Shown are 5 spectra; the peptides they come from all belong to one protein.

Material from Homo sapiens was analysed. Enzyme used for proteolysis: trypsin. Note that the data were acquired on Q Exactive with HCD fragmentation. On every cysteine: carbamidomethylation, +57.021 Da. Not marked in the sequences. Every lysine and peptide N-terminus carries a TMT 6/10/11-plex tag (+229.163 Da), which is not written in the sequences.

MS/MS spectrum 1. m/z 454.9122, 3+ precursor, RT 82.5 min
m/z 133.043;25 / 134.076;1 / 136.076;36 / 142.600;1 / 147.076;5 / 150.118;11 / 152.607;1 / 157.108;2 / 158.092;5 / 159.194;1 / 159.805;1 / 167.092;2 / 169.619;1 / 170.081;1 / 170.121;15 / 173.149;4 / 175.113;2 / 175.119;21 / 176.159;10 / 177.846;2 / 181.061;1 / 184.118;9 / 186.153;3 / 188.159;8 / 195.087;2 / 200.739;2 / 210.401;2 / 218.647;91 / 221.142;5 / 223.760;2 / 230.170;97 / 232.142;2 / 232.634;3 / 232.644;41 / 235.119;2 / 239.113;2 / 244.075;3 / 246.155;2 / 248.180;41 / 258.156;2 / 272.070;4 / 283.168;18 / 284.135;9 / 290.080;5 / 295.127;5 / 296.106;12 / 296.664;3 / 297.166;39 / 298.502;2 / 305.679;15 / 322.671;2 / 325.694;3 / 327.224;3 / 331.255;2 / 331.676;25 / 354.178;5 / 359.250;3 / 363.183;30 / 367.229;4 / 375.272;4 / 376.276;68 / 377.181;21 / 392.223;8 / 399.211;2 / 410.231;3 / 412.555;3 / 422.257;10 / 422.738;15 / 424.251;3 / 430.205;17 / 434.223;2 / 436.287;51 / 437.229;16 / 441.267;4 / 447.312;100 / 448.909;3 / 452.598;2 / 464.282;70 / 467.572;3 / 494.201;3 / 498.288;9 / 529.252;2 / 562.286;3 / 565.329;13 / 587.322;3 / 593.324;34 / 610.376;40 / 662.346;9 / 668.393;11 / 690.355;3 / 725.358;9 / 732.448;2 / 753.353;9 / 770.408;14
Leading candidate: PHECYAK
Probability correct: 98%
Labelled peaks:
- 376.276: y1
- 447.312: y2
- 610.376: y3
- 770.408: y4
- 327.224: b1
- 464.282: b2
- 232.644: b2 2+
- 593.324: b3
- 297.166: b3 2+
- 753.353: b4
- 377.181: b4 2+
- 359.250: y1-NH3
- 436.287: a2
- 565.329: a3
- 725.358: a4
- 448.909: precursor-H2O 3+
- 272.070: EC-H2O internal
- 290.080: EC internal
- 133.043: immonium C(cam)
- 136.076: immonium Y
- 230.170: whole tag

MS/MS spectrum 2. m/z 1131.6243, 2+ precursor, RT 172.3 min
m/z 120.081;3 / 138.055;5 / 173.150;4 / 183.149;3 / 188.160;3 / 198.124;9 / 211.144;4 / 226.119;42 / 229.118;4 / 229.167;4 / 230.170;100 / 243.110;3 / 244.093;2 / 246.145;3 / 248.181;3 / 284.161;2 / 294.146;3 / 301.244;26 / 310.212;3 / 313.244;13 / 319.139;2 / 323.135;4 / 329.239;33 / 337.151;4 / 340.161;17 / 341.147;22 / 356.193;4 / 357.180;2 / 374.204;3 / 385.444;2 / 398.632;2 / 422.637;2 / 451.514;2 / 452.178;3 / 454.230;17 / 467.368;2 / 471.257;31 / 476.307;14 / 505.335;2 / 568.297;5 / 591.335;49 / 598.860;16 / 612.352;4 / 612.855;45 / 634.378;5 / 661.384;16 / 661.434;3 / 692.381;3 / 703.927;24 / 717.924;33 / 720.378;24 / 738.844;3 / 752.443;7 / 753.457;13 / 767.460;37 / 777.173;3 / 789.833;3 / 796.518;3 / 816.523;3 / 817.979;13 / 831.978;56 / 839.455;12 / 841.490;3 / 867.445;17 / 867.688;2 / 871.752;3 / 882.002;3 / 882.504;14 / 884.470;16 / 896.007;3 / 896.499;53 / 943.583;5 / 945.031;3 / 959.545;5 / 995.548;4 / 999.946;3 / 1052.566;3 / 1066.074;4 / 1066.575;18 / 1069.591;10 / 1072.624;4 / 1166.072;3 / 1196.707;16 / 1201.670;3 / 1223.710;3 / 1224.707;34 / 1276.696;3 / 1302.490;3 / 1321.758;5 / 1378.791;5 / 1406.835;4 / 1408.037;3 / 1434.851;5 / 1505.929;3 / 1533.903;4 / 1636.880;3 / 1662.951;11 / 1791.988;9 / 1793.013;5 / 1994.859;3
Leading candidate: VFDEFKPLVEEPQNL
Probability correct: 99%
Labelled peaks:
- 246.145: y2
- 374.204: y3
- 471.257: y4
- 329.239: b1
- 476.307: b2
- 591.335: b3
- 720.378: b4
- 867.445: b5
- 1224.707: b6
- 1321.758: b7
- 661.384: b7 2+
- 1434.851: b8
- 717.924: b8 2+
- 1533.903: b9
- 767.460: b9 2+
- 1662.951: b10
- 831.978: b10 2+
- 1791.988: b11
- 896.499: b11 2+
- 945.031: b12 2+
- 1066.074: b14 2+
- 229.118: y2-NH3
- 356.193: y3-H2O
- 357.180: y3-NH3
- 454.230: y4-NH3
- 1378.791: y10-NH3
- 301.244: a1
- 692.381: a4
- 839.455: a5
- 1196.707: a6
- 183.149: PL-CO internal
- 198.124: PQ-CO internal
- 211.144: PL internal
- 226.119: PQ internal
- 243.110: QN internal
- 310.212: PLV internal
- 340.161: PQN internal
- 505.335: FK internal
- 568.297: PLVEE internal
- 634.378: EFK internal
- 120.081: immonium F
- 230.170: whole tag

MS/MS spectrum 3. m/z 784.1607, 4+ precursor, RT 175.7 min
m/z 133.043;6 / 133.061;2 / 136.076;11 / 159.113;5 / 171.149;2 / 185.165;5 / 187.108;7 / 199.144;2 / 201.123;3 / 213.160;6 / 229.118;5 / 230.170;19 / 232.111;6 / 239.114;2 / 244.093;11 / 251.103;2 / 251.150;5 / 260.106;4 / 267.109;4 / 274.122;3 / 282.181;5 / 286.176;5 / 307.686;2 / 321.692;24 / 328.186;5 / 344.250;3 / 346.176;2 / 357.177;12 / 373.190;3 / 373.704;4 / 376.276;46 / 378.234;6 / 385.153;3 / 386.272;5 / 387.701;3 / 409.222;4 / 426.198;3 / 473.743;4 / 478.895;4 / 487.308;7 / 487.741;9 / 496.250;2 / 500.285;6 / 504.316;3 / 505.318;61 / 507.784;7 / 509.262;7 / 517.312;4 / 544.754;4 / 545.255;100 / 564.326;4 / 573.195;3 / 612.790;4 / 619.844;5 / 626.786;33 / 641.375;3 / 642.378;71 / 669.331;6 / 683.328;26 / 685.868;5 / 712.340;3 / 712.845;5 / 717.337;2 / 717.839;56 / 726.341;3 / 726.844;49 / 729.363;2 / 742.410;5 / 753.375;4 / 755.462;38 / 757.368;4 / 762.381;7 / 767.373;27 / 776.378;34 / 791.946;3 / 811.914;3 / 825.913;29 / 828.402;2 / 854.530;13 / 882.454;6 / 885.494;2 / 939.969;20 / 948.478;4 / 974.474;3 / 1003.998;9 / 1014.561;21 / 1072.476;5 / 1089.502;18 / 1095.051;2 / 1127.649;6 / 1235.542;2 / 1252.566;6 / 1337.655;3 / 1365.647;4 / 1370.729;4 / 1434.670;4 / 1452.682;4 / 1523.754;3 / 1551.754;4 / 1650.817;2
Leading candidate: RMPCAEDYLSVVLN[+0.9840]QLCVLHEK
Probability correct: 95%
Labelled peaks:
- 376.276: y1
- 505.318: y2
- 642.378: y3
- 321.692: y3 2+
- 755.462: y4
- 378.234: y4 2+
- 854.530: y5
- 1014.561: y6
- 507.784: y6 2+
- 1127.649: y7
- 564.326: y7 2+
- 1370.729: y9
- 685.868: y9 2+
- 742.410: y10 2+
- 791.946: y11 2+
- 386.272: b1
- 517.312: b2
- 307.686: b3 2+
- 387.701: b4 2+
- 974.474: b6
- 487.741: b6 2+
- 1089.502: b7
- 545.255: b7 2+
- 1252.566: b8
- 626.786: b8 2+
- 1365.647: b9
- 683.328: b9 2+
- 1452.682: b10
- 726.844: b10 2+
- 1551.754: b11
- 776.378: b11 2+
- 1650.817: b12
- 825.913: b12 2+
- 882.454: b13 2+
- 939.969: b14 2+
- 1003.998: b15 2+
- 487.308: y2-H2O
- 619.844: y8-NH3 2+
- 500.285: b2-NH3
- 757.368: b4-NH3
- 828.402: b5-NH3
- 1072.476: b7-NH3
- 1235.542: b8-NH3
- 1434.670: b10-H2O
- 717.839: b10-H2O 2+
- 767.373: b11-H2O 2+
- 1337.655: a9
- 1523.754: a11
- 159.113: SV-CO internal
- 171.149: VV-CO internal
- 185.165: VL-CO internal
- 187.108: SV internal
- 199.144: VV internal
- 201.123: LS internal
- 213.160: VL internal
- 229.118: LN[+0.9840] internal
- 232.111: CV-CO internal
- 239.114: HE-CO internal
- 244.093: N[+0.9840]Q internal
- 251.150: LH internal
- 260.106: CV internal
- 267.109: HE internal
- 274.122: LC internal
- 286.176: SVV internal
- 328.186: VLN[+0.9840] internal
- 357.177: LN[+0.9840]Q internal
- 373.190: LCV internal
- 573.195: PCAED internal
- 133.043: immonium C(cam)
- 136.076: immonium Y
- 230.170: whole tag

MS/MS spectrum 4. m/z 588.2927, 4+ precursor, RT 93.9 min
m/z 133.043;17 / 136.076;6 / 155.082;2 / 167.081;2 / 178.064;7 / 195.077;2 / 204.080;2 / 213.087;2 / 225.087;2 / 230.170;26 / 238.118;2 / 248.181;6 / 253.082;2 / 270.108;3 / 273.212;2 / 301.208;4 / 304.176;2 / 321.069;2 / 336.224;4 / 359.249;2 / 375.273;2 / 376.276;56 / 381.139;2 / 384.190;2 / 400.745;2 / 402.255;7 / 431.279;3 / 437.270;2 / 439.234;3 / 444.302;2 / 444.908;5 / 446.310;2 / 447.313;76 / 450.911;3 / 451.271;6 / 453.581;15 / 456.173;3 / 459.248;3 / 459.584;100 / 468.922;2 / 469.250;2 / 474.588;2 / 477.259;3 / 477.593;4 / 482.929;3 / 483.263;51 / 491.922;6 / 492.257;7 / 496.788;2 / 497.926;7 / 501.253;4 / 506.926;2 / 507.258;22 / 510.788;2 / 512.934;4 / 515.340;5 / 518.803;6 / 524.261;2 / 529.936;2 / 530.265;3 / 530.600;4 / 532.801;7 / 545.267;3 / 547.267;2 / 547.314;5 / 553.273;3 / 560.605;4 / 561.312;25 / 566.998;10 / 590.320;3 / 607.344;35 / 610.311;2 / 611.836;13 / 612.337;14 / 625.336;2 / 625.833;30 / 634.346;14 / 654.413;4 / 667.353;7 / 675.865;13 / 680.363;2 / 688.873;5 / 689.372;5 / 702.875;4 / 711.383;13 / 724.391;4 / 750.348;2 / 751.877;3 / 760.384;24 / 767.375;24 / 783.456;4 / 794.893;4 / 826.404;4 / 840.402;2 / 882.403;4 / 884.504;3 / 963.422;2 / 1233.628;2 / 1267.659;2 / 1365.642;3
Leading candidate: ATLRETYGEM[+15.9949]ADCCAK
Probability correct: 90%
Labelled peaks:
- 376.276: y1
- 447.313: y2
- 607.344: y3
- 304.176: y3 2+
- 767.375: y4
- 384.190: y4 2+
- 882.403: y5
- 301.208: b1
- 402.255: b2
- 515.340: b3
- 336.224: b4 2+
- 400.745: b5 2+
- 451.271: b6 2+
- 532.801: b7 2+
- 561.312: b8 2+
- 625.833: b9 2+
- 359.249: y1-NH3
- 590.320: y3-NH3
- 750.348: y4-NH3
- 654.413: b4-NH3
- 783.456: b5-NH3
- 884.504: b6-NH3
- 1233.628: b9-NH3
- 273.212: a1
- 133.043: immonium C(cam)
- 136.076: immonium Y
- 230.170: whole tag

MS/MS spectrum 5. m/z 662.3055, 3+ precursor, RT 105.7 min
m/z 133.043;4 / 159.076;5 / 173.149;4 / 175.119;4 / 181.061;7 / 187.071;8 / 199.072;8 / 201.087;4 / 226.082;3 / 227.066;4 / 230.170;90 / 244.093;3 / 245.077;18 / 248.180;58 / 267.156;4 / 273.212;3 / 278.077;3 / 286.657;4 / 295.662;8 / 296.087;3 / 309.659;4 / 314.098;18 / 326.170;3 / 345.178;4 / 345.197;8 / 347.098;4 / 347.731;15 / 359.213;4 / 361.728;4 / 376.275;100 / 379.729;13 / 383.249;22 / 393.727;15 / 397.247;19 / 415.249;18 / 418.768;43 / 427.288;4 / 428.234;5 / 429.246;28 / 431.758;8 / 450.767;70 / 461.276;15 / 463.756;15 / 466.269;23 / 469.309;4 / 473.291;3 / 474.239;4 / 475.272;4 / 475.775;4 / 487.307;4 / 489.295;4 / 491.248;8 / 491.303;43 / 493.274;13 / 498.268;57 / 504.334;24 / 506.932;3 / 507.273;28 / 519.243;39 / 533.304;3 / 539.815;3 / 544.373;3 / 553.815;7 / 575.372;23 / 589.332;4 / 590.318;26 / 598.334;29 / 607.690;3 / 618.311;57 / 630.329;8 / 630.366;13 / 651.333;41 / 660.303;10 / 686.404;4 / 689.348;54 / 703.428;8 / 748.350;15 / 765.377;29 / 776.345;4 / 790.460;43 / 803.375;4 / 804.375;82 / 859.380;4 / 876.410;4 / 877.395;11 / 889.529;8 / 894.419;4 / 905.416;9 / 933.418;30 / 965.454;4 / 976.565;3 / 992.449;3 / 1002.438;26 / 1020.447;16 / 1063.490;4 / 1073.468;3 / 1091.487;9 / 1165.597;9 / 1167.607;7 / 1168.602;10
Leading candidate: T[+27.9949]CVADESAENCDK
Probability correct: 90%
Labelled peaks:
- 376.275: y1
- 491.303: y2
- 651.333: y3
- 326.170: y3 2+
- 765.377: y4
- 894.419: y5
- 965.454: y6
- 359.213: b1
- 519.243: b2
- 618.311: b3
- 689.348: b4
- 804.375: b5
- 933.418: b6
- 1020.447: b7
- 1091.487: b8
- 473.291: y2-H2O
- 748.350: y4-NH3
- 876.410: y5-H2O
- 877.395: y5-NH3
- 1002.438: b7-H2O
- 1073.468: b8-H2O
- 491.248: a2
- 590.318: a3
- 992.449: a7
- 1063.490: a8
- 133.043: immonium C(cam)
- 230.170: whole tag

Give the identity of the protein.
Albumin (ALB, P02768).

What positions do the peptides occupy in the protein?
TCVADESAENCDK (76-88), ATLRETYGEMADCCAK (102-117), PHECYAK (390-396), VFDEFKPLVEEPQNL (397-411), RMPCAEDYLSVVLNQLCVLHEK (469-490).

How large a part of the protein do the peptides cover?
Coverage: 73 of 609 residues, 12%.